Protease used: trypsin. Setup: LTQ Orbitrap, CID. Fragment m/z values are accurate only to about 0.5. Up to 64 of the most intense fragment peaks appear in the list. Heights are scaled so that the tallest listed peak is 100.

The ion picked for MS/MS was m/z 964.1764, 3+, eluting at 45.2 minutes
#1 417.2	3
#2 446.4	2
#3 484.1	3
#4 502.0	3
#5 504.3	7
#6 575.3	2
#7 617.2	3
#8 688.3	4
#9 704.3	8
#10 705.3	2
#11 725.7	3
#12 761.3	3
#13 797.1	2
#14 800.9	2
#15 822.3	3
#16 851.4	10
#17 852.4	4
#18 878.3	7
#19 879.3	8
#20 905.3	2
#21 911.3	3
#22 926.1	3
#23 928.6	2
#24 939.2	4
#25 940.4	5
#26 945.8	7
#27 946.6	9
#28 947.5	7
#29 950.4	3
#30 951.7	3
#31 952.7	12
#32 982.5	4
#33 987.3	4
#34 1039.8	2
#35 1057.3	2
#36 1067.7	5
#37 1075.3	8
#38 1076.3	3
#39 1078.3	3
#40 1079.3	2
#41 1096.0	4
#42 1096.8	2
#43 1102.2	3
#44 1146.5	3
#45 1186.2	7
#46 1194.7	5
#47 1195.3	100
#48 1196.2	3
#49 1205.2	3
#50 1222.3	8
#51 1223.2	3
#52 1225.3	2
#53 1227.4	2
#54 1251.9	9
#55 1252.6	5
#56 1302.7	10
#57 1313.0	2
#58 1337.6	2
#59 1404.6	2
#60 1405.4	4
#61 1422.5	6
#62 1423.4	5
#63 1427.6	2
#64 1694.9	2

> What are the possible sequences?
ASQTNPTGGILEEAAPIHVSNIMLIDAK
P(correct): 0.99

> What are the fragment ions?
446.4 (y4) | 926.1 (y17++) | 982.5 (y18++) | 1067.7 (y20++) | 1096.0 (y21++) | 1146.5 (y22++) | 1195.3 (y23++) | 1251.9 (y24++) | 1302.7 (y25++)

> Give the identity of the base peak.
The peak at m/z 1195.3 is the ion y23++, which here means the last 23 residues (PTGGILEEAAPIHVSNIMLIDAK), charge 2+.

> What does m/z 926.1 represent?
The signal at m/z 926.1 is annotated y17++: the last 17 residues (EEAAPIHVSNIMLIDAK), charge 2+.

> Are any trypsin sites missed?
Zero.

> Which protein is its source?
Large ribosomal subunit protein uL24 (rplX, A0A2T5IP82), residues 47 to 74.